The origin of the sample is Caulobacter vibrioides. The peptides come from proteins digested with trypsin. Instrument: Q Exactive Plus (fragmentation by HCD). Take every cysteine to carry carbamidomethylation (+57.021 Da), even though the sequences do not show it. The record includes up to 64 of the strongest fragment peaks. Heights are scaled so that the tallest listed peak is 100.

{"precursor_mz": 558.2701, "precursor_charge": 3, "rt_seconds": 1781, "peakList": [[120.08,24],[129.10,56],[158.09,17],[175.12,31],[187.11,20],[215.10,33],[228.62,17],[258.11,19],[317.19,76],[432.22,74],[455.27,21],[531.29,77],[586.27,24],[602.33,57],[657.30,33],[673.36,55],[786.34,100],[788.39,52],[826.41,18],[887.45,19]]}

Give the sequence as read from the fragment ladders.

The precursor sits at m/z 558.2701 with charge 3+, so the neutral mass is 1671.788 Da.

y-ion ladder, read starting at the C-terminus, from H2O plus a proton (19.018):
y1 175.12: +156.10 = R
y3 317.19: +142.07 = possibly A + A
y4 432.22: +115.03 = D
y5 531.29: +99.07 = V
y6 602.33: +71.04 = A
y7 673.36: +71.03 = A
y8 788.39: +115.03 = D
y9 887.45: +99.06 = V
Last y -> MH+ (whole peptide): 785.35 = unidentified residues

Stepping through the b ions from the N-terminus, beginning from a proton (1.007):
b(n) 586.27: +585.26 = unidentified residues
b(n) 657.30: +71.03 = A
b(n) 786.34: +129.04 = E

What the steps support is [585.26]AEVDAAVD[142.07]R; they leave the rest open.

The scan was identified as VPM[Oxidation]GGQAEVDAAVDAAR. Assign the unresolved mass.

The gap of 585.26 is VPM[Oxidation]GGQ, calculated 585.258.
The gap of 142.07 is AA, calculated 142.074.
Its calculated mass is 1671.789 Da, and the precursor gives 1671.788.

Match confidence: 99%
Matched peaks: 786.34: b8, 531.29: y5, 317.19: y3, 432.22: y4, 602.33: y6, 673.36: y7, 788.39: y8, 215.10: int VD, 657.30: b7, 175.12: y1, 586.27: b6, 187.11: int VD-28, 258.11: int DAA, 887.45: y9, 158.09: y1-17